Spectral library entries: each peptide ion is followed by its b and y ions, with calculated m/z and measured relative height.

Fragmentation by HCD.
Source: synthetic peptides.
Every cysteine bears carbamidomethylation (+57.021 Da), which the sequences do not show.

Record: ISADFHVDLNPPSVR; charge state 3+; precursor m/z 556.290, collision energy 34
175.119	332	y1
201.123	239	b2
229.640	22	y4^2+
272.160	21	b3
274.187	42	y2
278.166	193	y5^2+
361.219	37	y3
387.187	24	b4
443.209	92	b8^2+
458.272	411	y4
555.325	999	y5
556.772	38	b10^2+
567.307	213	y10^2+
640.841	67	y11^2+
669.368	203	y6
671.315	65	b6
698.354	31	y12^2+
733.873	60	y13^2+
770.383	69	b7
777.389	274	y14^2+
782.452	212	y7
885.410	212	b8
897.479	664	y8
996.547	511	y9
1112.537	58	b10
1133.606	130	y10

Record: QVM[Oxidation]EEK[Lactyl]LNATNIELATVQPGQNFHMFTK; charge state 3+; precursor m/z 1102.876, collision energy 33
147.113	188	y1
228.134	186	b2
248.160	79	y2
395.229	125	y3
566.271	81	b9^2+
603.790	193	y10^2+
633.255	139	b5
663.328	89	y5
730.359	106	b12^2+
810.397	67	y6
833.371	118	b6
924.440	94	y7
924.459	94	y16^2+
946.455	118	b7
1060.498	87	b8
1109.520	103	y9
1206.572	999	y10
1232.583	88	b10
1334.631	79	y11
1433.699	128	y12
1534.747	187	y13
1588.752	92	b13
1605.784	109	y14
1847.911	98	y16

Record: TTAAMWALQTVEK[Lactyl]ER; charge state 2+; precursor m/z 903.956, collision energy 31
175.119	497	y1
203.103	229	b2
274.140	484	b3
304.162	240	y2
345.177	999	b4
476.217	140	b5
504.278	220	y3
573.312	51	y9^2+
633.320	270	y4
666.351	12	y10^2+
731.872	61	y11^2+
732.389	77	y5
733.334	579	b7
833.436	447	y6
846.418	45	b8
961.495	476	y7
1074.579	874	y8
1145.616	974	y9
1174.593	14	b11
1331.695	791	y10
1462.736	99	y11
1533.773	73	y12
1604.810	13	y13

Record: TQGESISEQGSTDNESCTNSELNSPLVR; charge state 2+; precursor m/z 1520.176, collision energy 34
175.119	712	y1
230.114	562	b2
274.187	201	y2
287.135	219	b3
484.324	802	y4
571.356	999	y5
685.399	800	y6
798.483	563	y7
927.526	248	y8
1014.558	501	y9
1229.648	270	y11
1389.679	357	y12
1476.711	353	y13

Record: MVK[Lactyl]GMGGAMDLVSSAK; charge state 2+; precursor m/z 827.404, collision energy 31
147.113	817	y1
218.150	256	y2
231.116	369	b2
305.182	149	y3
392.214	472	y4
431.232	522	b3
468.211	46	b9^2+
488.254	322	b4
491.282	37	y5
518.261	36	y11^2+
582.267	361	b11^2+
583.781	49	y12^2+
604.366	298	y6
612.292	30	y13^2+
712.350	80	y14^2+
719.393	646	y7
733.337	60	b7
754.351	22	b15^2+
761.884	55	y15^2+
850.434	169	y8
921.471	156	y9
978.492	646	y10
1035.514	999	y11
1050.442	20	b10
1166.554	214	y12
1223.576	889	y13
1349.626	48	b13
1423.692	239	y14

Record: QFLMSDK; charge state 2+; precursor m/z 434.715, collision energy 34
147.113	647	y1
262.140	304	y2
349.172	999	y3
480.212	701	y4
593.296	386	y5
740.365	56	y6

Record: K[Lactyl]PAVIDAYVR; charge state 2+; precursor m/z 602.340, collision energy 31
175.119	974	y1
274.187	38	y2
298.176	345	b2
312.161	174	y5^2+
369.213	997	b3
384.219	41	b7^2+
437.251	107	y3
453.756	16	y8^2+
468.282	147	b4
502.282	425	y9^2+
508.288	407	y4
515.284	24	b9^2+
623.315	367	y5
736.399	999	y6
835.467	595	y7
906.504	908	y8
930.493	51	b8
1003.557	612	y9